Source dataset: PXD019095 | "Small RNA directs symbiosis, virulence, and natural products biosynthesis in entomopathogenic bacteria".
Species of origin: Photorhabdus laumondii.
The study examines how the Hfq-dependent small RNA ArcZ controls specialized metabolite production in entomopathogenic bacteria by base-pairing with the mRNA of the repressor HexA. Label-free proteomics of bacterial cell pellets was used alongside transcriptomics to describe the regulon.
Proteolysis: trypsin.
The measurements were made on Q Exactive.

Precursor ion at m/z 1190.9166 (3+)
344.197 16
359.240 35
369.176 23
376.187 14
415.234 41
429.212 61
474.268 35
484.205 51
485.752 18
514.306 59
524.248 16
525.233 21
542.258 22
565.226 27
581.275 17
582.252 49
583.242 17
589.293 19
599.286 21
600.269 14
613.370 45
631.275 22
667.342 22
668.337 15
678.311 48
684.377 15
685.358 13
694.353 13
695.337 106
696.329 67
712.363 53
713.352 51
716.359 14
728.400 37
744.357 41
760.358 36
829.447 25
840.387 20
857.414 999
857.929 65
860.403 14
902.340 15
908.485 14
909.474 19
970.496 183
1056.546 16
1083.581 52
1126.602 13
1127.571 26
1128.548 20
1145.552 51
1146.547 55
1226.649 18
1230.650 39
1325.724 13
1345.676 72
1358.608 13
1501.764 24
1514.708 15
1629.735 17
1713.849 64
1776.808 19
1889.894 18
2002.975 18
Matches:
1) EANN(deam)LGIPVFAVVDTNSDPDGVDFIIPGNDDAIR (confidence 25%)
2) EAN(deam)NLGIPVFAVVDTNSDPDGVDFIIPGNDDAIR (confidence 20%)
Neutral mass: 3569.728 Da
Marked peaks, taking the likeliest candidate: 359.24 is y3 +AIR, 474.27 is y4 +D, 589.29 is y5 +D, 760.36 is y7 +GN, 857.41 is y8 +P, 429.21 is y8++, 970.50 is y9 +I, 485.75 is y9++, 1083.58 is y10 +I, 1230.65 is y11 +F, 1345.68 is y12 +D, 1501.76 is y14 +GV, 1713.85 is y16 +PD, 600.27 is b6, 713.35 is b7 +I, 909.47 is b9 +PV, 1056.55 is b10 +F, 1127.57 is b11 +A, 1226.65 is b12 +V, 1325.72 is b13 +V, 840.39 is y8-NH3, 525.23 is b5-H2O, 582.25 is b6-H2O, 583.24 is b6-NH3, 695.34 is b7-H2O, 696.33 is b7-NH3, 685.36 is a7, 344.20 is int PVF, 369.18 is int PDGV, 376.19 is int DFI, 415.23 is int PVFA, 484.21 is int PDGVD, 514.31 is int PVFAV, 613.37 is int PVFAVV, 631.28 is int PDGVDF